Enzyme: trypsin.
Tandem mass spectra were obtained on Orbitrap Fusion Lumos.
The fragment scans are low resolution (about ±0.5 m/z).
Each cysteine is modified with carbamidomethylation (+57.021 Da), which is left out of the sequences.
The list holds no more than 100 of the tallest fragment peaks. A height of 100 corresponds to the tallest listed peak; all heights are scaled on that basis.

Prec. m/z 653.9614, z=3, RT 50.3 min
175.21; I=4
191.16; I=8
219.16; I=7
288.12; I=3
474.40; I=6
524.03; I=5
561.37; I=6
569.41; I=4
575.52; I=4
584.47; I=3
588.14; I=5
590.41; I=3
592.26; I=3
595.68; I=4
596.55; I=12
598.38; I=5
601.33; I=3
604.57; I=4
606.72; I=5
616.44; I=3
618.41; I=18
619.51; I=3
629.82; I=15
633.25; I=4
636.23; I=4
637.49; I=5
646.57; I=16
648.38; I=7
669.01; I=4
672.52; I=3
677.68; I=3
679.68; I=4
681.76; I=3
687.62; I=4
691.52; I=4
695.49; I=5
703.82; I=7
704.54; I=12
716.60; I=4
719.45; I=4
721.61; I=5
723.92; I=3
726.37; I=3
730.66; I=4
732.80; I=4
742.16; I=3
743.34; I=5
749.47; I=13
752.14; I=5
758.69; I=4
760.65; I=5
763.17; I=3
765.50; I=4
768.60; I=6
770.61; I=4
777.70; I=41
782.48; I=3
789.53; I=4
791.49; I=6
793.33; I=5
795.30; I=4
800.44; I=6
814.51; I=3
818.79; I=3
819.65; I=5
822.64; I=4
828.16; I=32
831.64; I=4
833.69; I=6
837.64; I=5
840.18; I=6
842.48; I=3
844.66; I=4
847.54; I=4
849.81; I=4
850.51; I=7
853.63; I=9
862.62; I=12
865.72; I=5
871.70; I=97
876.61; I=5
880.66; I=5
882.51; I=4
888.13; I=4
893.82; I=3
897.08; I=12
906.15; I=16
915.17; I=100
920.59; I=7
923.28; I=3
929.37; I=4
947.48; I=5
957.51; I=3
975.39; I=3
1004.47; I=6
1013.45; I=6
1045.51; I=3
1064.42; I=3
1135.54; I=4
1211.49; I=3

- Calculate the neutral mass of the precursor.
  With 1.00728 as the proton mass, (m/z − 1.00728) × 3 = 1958.862 Da.

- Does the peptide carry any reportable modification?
  No, none to report.

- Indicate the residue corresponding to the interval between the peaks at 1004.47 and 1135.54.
  Gap: 131.07 | Match: methionine (M) | Residue mass: 131.04

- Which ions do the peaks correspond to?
  175.21 y1
561.37 y5
618.41 y6
749.47 y7
850.51 y8
947.48 y9
1004.47 y10
1135.54 y11
646.57 y12(2+)
777.70 y14(2+)
828.16 y15(2+)
871.70 y16(2+)
915.17 y17(2+)
219.16 b2
1013.45 b9
862.62 y16-18(2+)
906.15 y17-18(2+)
191.16 a2
619.51 y6 iso1

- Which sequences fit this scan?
  MSSTFDRMGPTMGSGLER
Confidence: confident

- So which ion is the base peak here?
  m/z 915.17 represents y17(2+), namely the last 17 residues (SSTFDRMGPTMGSGLER), charge 2+.

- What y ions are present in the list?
  y1, y5, y6, y7, y8, y9, y10, y11, y12, y14, y15, y16 and y17.

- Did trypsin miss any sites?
  n = 1; after R7.

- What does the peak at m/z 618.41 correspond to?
  m/z 618.41 is y6: the last 6 residues (GSGLER), charge 1+.